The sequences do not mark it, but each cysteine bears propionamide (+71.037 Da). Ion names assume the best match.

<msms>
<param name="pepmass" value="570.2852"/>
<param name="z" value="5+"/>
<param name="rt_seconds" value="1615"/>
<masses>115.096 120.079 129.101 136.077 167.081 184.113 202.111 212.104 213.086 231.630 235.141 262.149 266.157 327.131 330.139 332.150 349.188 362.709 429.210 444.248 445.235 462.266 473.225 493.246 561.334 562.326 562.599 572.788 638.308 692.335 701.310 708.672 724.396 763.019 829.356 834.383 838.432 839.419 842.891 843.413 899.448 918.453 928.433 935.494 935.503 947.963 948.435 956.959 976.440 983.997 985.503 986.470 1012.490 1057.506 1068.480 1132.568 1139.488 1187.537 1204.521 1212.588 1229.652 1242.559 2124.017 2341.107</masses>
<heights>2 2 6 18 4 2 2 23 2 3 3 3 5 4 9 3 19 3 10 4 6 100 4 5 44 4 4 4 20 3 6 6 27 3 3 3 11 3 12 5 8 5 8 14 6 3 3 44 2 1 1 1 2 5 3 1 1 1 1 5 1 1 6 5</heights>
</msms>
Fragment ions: 262.149: y2 +SR | 349.188: y3 +S | 462.266: y4 +L | 561.334: y5 +V | 724.396: y6 +Y | 362.709: y6++ | 838.432: y7 +N | 935.494: y8 +P | 266.157: b2 +HK | 493.246: b8++ | 1212.588: b10 +NL | 842.891: b15++ | 899.448: b16++ +L | 956.959: b17++ +D | 638.308: b17+++ | 2124.017: b19 +PN | 708.672: b19+++ | 763.019: b20+++ +Y | 332.150: y3-NH3 | 445.235: y4-NH3 | 918.453: y8-NH3 | 692.335: b6-NH3 | 839.419: b7-NH3 | 834.383: b15-NH3++ | 947.963: b17-H2O++ | 948.435: b17-NH3++ | 212.104: int. PN | 213.086: int. DP | 327.131: int. DPN | 120.079: immonium F | 136.077: immonium Y
Sequence: HKTDLNFENLKGGDDLDPNYVLSSR - 0.98
Elemental formula: C123H191N35O43 | Precursor mass error: +2.1 ppm | Share of listed intensity explained: 78% | Neutral mass: 2846.390 Da | Order not fixed by the main ion series: H1-K2, T3-E8, N9-L10, K11-D15, S24-R25

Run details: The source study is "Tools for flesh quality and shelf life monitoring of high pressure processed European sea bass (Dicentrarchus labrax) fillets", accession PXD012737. Taxon: Dicentrarchus labrax. Myofibrillar (Tris/DTT/SDS) or sarcoplasmic (Tris) muscle extracts, acrylamide alkylation, short-GeLC in-gel trypsin digestion, C18 cleanup; nanoLC ChromXP C18 45 min gradient, TripleTOF 5600, IDA library of pooled mixture then SWATH per pool. Sample details: run type: pooled QC. Proteins were subjected to digestion with trypsin. The data come from TripleTOF 5600.